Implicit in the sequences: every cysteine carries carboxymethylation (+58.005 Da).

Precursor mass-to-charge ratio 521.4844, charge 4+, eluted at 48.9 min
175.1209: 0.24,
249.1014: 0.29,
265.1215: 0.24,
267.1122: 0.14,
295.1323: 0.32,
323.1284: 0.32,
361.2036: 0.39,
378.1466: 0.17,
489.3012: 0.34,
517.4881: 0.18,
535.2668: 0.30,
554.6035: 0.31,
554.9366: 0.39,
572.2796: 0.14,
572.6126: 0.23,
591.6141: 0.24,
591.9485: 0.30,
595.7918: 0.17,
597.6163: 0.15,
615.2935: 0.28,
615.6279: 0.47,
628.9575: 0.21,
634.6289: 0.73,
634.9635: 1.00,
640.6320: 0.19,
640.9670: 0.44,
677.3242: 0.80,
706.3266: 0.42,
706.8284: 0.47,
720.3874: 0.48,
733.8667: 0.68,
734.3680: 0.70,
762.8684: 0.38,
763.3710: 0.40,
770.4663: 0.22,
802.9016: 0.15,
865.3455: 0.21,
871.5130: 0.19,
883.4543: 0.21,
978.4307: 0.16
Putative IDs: not identified
Observed mass: 2081.908 Da

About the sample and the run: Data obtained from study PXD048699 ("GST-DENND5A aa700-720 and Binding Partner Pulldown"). Sample source (organism): Rattus norvegicus. The proteins were cleaved with trypsin. Analysis was carried out on Orbitrap Fusion.